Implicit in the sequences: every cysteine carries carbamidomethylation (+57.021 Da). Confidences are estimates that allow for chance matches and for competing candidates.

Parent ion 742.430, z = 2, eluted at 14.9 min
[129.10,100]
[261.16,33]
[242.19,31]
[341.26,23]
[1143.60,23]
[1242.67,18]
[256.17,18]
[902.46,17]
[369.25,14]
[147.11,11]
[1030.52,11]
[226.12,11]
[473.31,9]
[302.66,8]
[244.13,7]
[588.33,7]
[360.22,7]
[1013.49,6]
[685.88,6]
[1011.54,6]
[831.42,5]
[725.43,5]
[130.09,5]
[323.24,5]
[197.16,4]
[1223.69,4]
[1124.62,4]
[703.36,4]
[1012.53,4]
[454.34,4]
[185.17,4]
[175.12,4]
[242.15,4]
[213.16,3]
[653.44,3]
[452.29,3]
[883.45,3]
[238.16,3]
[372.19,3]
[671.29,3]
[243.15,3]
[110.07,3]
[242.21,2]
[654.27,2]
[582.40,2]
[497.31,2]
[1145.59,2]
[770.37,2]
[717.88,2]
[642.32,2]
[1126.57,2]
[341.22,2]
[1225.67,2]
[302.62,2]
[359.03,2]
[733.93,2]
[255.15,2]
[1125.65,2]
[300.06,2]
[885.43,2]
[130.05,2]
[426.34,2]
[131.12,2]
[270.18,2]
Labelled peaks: 147.11 y1 +K | 261.16 y2 +N | 360.22 y3 +V | 473.31 y4 +L | 588.33 y5 +D | 703.36 y6 +D | 831.42 y7 +Q | 902.46 y8 +A | 1030.52 y9 +Q | 1143.60 y10 +L | 1242.67 y11 +V | 685.88 y12(2+) +K | 242.19 b2 +IK | 341.26 b3 +V | 454.34 b4 +L | 582.40 b5 +Q | 653.44 b6 +A | 1011.54 b9 +QDD | 1124.62 b10 +L | 1223.69 b11 +V | 129.10 y1-H2O | 130.09 y1-NH3 | 243.15 y2-H2O | 244.13 y2-NH3 | 885.43 y8-NH3 | 1013.49 y9-NH3 | 1126.57 y10-NH3 | 323.24 b3-H2O | 426.34 a4 | 185.17 internal VL-CO | 213.16 internal VL | 341.22 internal VLQ
Ranked matches:
1) IKVLQAQDDLVNK - high
PTMs: none
Calculated monoisotopic mass: 1482.8406 Da
Bonds covered: 12 of 12
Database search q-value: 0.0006
Organism: Brachypodium distachyon
Precursor neutral mass: 1482.845 Da
Order taken from the database: none

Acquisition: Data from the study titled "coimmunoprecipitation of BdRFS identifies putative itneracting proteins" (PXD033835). Taxon: Brachypodium distachyon. Experimental condition: material: leaf; health: healthy; extract: co-immunoprecipitation eluate, in-gel trypsin digest. Enzyme: trypsin. The instrument in this experiment was Q Exactive HF; ions were fragmented by HCD.